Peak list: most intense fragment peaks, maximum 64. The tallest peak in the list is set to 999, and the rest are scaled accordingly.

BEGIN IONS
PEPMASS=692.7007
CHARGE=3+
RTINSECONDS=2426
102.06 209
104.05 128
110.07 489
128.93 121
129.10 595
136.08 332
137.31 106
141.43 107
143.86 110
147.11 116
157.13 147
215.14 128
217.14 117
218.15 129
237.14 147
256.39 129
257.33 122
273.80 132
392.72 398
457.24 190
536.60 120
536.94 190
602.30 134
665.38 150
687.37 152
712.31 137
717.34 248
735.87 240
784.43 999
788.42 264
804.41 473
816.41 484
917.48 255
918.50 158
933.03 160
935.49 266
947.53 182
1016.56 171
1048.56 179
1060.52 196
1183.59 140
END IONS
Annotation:
m/z 147.11: y1
m/z 218.15: y2
m/z 804.41: y8
m/z 917.48: y9
m/z 1016.56: y10
m/z 717.34: b6
m/z 816.41: b7
m/z 457.24: b8^2
m/z 1060.52: b9
m/z 129.10: y1-18
m/z 735.87: b14-17^2
m/z 102.06: imm(E)
m/z 104.05: imm(M)
Rank 1: DRSLMNVPFVIGSAELEAK - fairly high
Modifications: none
Precursor mass error: +3.9 ppm
Protein's organism: Acididesulfobacillus acetoxydans
Order taken from the database: D1-N6, G12-E17

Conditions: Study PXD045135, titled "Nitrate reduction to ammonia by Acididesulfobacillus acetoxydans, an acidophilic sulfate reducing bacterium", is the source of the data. The sample was sourced from Acididesulfobacillus acetoxydans. The sample: strain: DSM 29876; material: cells; medium: anoxic basal medium with glycerol and yeast extract; time: mid-exponential phase; treatment: sulfate as electron acceptor (20 mM sulfate). enzyme=trypsin. Which instrument and fragmentation? Orbitrap Exploris 480 and HCD.